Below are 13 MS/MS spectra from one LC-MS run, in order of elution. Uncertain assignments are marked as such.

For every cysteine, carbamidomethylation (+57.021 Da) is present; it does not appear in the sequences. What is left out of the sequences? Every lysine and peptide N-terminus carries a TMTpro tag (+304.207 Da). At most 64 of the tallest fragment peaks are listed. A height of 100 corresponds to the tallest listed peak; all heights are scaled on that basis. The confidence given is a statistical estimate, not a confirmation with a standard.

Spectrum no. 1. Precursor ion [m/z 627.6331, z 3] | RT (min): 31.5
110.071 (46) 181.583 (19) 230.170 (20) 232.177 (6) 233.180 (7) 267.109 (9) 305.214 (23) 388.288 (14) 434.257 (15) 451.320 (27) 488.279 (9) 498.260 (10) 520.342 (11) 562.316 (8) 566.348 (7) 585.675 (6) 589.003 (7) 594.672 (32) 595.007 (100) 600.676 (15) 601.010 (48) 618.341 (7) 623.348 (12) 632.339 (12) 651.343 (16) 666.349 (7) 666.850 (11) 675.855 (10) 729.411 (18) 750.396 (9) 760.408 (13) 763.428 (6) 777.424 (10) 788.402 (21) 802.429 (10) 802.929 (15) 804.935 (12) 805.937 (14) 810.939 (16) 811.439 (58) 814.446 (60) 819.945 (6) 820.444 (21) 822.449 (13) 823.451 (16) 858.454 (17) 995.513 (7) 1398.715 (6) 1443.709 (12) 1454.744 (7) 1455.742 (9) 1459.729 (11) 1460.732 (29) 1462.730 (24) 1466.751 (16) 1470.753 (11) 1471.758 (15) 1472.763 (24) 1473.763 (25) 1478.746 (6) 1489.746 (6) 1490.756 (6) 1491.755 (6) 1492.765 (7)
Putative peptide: S(+79.97)NYHHEYDK, 98%
Matched peaks: 110.071 immonium H, 451.320 y1, 305.214 whole tag, 788.402 b4-H3PO4, 729.411 y3, 858.454 y4, 651.343 b3-H3PO4, 498.260 y5(2+), 488.279 b2-H3PO4, 995.513 y5, 566.348 y2

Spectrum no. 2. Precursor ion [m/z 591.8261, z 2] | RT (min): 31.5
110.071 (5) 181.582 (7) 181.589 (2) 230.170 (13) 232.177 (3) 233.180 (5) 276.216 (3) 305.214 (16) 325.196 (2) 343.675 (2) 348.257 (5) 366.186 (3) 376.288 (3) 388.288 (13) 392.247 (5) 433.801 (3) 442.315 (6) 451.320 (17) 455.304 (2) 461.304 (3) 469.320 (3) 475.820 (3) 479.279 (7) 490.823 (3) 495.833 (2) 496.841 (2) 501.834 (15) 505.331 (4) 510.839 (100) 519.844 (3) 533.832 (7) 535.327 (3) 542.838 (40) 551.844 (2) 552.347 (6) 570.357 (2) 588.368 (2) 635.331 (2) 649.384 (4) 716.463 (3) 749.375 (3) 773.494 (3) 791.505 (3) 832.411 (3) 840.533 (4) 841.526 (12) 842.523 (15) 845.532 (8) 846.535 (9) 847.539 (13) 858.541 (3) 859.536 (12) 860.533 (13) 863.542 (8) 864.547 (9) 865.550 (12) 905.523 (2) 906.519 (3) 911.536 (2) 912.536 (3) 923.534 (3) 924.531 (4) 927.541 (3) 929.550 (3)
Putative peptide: none found

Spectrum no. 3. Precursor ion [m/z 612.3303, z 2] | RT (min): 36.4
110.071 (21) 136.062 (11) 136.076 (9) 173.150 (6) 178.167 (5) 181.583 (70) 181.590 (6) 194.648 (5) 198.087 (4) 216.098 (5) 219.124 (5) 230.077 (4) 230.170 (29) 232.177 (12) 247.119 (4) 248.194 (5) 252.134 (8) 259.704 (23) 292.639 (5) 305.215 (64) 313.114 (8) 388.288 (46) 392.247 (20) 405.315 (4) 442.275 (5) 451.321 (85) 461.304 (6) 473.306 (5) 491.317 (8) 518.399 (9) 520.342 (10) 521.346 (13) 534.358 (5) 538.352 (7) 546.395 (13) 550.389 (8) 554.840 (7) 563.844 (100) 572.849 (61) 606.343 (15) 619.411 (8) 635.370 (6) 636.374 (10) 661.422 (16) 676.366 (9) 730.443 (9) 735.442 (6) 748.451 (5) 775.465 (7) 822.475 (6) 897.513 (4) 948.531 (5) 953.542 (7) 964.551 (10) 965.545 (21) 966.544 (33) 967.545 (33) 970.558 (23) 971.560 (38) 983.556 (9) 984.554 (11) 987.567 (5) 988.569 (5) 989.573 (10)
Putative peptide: none found

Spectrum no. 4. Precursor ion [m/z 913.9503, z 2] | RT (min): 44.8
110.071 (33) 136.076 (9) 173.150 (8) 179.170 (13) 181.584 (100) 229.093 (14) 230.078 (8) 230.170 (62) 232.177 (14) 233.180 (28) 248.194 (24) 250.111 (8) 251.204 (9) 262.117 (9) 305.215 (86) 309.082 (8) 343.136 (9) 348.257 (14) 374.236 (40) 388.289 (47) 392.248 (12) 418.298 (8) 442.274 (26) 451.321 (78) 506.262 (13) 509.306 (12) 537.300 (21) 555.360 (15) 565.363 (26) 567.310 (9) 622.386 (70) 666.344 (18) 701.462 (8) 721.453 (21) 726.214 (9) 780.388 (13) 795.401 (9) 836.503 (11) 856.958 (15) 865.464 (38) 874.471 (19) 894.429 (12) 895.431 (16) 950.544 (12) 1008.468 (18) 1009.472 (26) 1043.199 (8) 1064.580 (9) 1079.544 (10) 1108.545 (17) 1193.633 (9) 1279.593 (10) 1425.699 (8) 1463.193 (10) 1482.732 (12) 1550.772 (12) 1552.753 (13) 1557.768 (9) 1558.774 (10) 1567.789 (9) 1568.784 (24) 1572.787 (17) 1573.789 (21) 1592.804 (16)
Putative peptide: S(+79.97)YENNNVGNK, 80%
Matched peaks: 305.215 whole tag, 451.321 y1, 622.386 y3, 565.363 y2, 537.300 b2-H3PO4, 721.453 y4, 1008.468 b6-H3PO4, 666.344 b3-H3PO4, 780.388 b4-H3PO4, 894.429 b5-H3PO4, 136.076 immonium Y, 343.136 NNN internal

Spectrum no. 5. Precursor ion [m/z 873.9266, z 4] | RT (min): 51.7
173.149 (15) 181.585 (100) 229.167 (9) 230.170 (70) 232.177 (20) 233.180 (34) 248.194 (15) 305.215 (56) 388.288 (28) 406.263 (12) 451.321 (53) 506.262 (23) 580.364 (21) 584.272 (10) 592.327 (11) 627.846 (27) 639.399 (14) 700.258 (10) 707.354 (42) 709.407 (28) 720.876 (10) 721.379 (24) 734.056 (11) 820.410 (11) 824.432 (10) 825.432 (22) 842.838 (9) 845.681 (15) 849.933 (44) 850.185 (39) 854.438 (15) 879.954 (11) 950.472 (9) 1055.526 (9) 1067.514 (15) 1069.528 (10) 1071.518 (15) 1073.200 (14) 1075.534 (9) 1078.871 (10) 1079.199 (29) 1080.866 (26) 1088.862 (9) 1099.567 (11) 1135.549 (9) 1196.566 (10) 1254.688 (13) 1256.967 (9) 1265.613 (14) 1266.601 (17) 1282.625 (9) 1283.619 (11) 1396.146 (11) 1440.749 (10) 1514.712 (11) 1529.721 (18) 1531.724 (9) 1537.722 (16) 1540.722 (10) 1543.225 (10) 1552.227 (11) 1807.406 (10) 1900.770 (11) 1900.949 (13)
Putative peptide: TGEDKNADES(+79.97)KEENEDEEK, 90%
Matched peaks: 305.215 whole tag, 451.321 y1, 707.354 b4, 709.407 y3, 580.364 y2, 1067.514 y6, 1071.518 y13-H3PO4(2+), 406.263 b1, 592.327 b3, 824.432 y4, 1196.566 y7

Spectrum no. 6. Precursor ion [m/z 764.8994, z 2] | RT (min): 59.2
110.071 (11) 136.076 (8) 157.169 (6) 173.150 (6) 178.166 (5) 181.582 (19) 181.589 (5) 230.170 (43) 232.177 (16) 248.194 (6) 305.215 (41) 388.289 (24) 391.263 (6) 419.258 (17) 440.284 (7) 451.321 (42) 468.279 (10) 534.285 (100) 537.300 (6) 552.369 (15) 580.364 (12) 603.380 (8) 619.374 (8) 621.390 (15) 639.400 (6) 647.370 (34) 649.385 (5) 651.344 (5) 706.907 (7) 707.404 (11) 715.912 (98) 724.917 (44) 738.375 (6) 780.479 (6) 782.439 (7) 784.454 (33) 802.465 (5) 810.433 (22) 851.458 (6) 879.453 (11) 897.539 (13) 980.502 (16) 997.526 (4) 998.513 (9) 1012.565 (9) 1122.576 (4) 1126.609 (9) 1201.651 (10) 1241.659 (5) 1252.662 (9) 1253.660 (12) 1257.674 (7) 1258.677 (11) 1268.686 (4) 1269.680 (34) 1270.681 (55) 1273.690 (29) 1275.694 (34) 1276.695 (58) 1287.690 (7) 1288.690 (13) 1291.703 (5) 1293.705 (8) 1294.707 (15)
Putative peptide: NDIYS(+79.97)TK, 80%
Matched peaks: 534.285 b2, 715.912 parent-H3PO4(2+), 451.321 y1, 305.215 whole tag, 647.370 b3, 784.454 y4-H3PO4, 810.433 b4, 419.258 b1, 980.502 b6-H3PO4, 621.390 y3-H3PO4, 552.369 y2, 897.539 y5-H3PO4, 879.453 b5-H3PO4, 1012.565 y6-H3PO4, 619.374 a3, 136.076 immonium Y, 782.439 a4, 391.263 a1

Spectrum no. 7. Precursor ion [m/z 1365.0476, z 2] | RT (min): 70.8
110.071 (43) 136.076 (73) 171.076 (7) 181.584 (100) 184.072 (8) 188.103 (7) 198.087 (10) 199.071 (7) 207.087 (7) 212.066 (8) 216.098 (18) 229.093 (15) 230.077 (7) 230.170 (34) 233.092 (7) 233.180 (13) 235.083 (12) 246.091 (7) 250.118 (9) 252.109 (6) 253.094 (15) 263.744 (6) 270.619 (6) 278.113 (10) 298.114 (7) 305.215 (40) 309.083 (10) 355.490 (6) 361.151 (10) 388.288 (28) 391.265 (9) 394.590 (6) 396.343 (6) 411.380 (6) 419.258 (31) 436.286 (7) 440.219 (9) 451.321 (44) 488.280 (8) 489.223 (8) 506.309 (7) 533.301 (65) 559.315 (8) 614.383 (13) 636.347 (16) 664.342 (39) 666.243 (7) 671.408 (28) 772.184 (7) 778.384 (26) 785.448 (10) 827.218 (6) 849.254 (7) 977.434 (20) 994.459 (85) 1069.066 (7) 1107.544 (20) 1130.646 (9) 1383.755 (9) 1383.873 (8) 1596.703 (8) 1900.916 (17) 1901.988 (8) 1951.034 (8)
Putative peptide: none found

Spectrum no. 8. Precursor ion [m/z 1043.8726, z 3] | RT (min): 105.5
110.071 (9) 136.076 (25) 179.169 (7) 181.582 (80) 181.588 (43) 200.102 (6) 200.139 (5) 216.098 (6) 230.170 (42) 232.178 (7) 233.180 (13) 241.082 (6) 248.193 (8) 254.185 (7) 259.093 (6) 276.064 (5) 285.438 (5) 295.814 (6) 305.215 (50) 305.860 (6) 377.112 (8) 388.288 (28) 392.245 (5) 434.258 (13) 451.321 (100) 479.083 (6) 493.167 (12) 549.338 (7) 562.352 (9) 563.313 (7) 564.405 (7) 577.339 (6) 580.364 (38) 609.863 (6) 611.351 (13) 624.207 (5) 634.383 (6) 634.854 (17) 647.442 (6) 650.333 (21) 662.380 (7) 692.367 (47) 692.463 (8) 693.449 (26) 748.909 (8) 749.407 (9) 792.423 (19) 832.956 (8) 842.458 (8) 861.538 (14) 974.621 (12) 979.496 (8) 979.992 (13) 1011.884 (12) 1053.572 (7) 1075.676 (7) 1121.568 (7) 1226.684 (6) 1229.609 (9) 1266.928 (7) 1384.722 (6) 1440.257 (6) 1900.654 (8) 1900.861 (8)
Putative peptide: unknown

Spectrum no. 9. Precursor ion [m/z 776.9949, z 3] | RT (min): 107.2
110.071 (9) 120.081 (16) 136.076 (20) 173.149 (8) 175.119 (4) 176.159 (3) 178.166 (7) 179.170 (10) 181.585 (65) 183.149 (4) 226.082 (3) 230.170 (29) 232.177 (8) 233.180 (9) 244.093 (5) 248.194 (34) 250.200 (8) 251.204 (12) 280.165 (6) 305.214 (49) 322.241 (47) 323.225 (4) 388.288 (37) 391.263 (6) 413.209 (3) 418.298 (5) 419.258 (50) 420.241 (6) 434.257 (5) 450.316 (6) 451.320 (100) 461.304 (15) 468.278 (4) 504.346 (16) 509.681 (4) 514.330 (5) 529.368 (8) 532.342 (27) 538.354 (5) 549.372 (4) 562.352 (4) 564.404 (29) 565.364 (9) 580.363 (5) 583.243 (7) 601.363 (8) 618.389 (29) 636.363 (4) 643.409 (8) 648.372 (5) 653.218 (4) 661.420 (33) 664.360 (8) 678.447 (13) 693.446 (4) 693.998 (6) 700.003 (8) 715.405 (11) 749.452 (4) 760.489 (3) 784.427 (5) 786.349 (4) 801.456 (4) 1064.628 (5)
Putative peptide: unknown

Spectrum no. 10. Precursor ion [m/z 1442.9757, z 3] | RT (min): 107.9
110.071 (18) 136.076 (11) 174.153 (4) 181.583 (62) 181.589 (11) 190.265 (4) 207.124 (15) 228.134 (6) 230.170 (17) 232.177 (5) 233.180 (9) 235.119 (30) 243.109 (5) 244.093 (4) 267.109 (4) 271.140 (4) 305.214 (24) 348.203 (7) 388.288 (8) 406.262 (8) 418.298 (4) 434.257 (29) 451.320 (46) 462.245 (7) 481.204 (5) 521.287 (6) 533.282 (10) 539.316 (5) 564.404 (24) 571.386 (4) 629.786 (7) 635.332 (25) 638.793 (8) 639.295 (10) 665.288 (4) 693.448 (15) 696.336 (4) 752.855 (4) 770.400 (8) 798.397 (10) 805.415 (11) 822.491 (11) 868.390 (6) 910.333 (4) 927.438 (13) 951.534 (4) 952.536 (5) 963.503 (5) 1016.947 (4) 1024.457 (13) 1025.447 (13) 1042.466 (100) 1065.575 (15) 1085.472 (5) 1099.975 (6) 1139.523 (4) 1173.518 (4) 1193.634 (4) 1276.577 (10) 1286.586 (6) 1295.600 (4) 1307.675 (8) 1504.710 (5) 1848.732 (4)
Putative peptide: unidentified

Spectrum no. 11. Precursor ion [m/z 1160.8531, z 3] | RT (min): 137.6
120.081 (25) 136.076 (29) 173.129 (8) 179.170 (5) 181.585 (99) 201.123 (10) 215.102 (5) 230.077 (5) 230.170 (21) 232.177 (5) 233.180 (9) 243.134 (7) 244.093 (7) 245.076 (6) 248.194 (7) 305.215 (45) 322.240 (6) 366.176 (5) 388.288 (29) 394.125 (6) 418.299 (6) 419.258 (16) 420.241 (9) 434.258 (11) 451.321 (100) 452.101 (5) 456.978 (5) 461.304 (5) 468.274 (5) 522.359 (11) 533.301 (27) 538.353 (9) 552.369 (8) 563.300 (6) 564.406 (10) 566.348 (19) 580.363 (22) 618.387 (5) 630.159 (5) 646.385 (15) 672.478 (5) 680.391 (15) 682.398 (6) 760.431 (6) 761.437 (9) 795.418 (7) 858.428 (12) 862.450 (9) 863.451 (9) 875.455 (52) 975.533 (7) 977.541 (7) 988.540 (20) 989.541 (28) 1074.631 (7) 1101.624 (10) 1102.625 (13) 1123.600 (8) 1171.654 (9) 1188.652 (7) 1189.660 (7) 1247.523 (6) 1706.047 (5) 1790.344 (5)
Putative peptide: no peptide assigned

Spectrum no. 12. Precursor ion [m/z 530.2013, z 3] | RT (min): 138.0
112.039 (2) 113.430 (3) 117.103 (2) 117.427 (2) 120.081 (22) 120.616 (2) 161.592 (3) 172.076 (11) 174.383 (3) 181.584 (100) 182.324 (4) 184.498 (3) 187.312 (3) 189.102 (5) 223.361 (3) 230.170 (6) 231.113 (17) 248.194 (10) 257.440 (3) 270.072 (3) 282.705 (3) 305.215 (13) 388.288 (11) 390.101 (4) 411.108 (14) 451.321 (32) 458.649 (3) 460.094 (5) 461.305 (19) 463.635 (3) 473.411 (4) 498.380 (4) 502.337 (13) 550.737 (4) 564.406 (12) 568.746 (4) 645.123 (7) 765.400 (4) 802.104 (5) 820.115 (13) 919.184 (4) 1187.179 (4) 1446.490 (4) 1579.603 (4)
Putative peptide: no confident match

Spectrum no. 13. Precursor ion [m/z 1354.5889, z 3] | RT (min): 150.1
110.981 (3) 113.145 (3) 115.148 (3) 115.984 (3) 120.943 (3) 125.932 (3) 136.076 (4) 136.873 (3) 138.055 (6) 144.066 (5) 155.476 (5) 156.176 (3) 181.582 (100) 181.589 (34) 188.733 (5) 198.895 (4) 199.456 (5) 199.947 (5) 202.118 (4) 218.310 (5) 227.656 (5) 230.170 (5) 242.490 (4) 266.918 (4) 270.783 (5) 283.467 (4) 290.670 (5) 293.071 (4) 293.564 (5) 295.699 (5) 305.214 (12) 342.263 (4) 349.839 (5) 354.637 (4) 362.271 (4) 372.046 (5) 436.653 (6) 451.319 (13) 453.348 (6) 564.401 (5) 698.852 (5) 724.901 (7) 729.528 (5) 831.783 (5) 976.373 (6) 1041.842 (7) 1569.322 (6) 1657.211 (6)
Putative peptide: unknown

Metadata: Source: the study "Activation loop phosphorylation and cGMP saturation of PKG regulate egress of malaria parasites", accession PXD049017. The material is from Plasmodium falciparum 3D7. Protein cleavage by trypsin. Mass spectrometer: Orbitrap Eclipse. Fragmentation method: HCD.